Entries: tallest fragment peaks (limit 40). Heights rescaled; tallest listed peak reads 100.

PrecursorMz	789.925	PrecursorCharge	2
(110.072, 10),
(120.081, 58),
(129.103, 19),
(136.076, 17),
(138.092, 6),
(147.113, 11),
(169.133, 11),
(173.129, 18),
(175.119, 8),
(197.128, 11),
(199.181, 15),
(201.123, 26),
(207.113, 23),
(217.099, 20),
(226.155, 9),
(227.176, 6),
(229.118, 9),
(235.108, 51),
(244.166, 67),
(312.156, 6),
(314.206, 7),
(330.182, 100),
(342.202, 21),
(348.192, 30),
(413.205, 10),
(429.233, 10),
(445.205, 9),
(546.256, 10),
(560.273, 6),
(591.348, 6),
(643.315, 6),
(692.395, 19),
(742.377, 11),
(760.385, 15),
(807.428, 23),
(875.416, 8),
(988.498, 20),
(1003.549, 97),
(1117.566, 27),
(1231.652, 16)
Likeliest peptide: FSILDPVN[Deamidated]TFTVPK 0.99
Mods: deamidation on N8
Elemental formula: C75H115N15O22
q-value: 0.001
Protein's organism: Bacillus subtilis
Precursor neutral mass: 1577.835 Da
Fragment ions:
| m/z | ion |
|---|---|
| 120.081 | imm F |
| 129.103 | y1-H2O+ |
| 147.113 | y1+ |
| 169.133 | internal PV-CO |
| 173.129 | internal SI-CO |
| 197.128 | internal PV |
| 199.181 | internal IL-CO |
| 201.123 | internal SI |
| 207.113 | a2+ |
| 217.099 | b2-H2O+ |
| 226.155 | y2-H2O+ |
| 227.176 | internal IL |
| 229.118 | internal LD |
| 235.108 | b2+ |
| 244.166 | y2+ |
| 312.156 | internal DPV |
| 314.206 | internal SIL |
| 330.182 | b3-H2O+ |
| 342.202 | internal ILD |
| 348.192 | b3+ |
| 413.205 | internal PVN[Deamidated]T |
| 429.233 | internal SILD |
| 560.273 | internal PVN[Deamidated]TF |
| 591.348 | y5+ |
| 692.395 | y6+ |
| 807.428 | y7+ |
| 988.498 | b9+ |
| 1003.549 | y9+ |
| 1117.566 | b10-H2O+ |
| 1231.652 | y11+ |

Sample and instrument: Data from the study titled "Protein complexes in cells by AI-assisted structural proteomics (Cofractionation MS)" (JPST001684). Species: Bacillus subtilis subsp. subtilis str. 168. The sample: strain: 168. Enzyme: trypsin. Which instrument? Q Exactive.